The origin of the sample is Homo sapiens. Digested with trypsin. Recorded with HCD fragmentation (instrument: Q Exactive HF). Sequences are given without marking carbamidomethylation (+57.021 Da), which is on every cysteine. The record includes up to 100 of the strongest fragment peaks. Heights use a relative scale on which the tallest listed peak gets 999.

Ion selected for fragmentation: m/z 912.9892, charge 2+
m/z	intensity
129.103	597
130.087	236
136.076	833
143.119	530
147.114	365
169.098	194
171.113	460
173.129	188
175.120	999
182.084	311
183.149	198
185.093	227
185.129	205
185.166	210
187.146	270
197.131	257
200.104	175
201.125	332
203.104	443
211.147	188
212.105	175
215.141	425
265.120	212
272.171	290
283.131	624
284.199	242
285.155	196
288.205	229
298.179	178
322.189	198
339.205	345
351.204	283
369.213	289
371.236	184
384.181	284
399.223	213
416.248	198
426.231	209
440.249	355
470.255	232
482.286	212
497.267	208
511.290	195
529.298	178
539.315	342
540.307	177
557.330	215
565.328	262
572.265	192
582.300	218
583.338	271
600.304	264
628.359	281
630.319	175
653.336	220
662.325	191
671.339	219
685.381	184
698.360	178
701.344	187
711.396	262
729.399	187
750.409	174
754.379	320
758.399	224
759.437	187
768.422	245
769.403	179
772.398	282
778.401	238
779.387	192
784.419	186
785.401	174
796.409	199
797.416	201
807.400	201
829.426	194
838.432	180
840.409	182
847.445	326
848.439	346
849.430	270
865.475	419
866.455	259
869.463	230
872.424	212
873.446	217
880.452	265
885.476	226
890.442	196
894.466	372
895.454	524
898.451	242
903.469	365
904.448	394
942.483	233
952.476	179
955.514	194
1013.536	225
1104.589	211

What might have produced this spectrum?
AVLSSVATGSSPGITLTTY
Probability correct: 99%

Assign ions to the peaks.
mz,ion
136.076,imm. Y
143.119,a2
171.113,b2
182.084,y1
265.120,y2-18
283.131,y2
284.199,b3
371.236,b4
384.181,y3
440.249,b5-18
497.267,y4
539.315,b6-18
557.330,b6
628.359,b7
711.396,y6
750.409,y7-18
768.422,y7
847.445,y8-18
865.475,y8
942.483,b11-18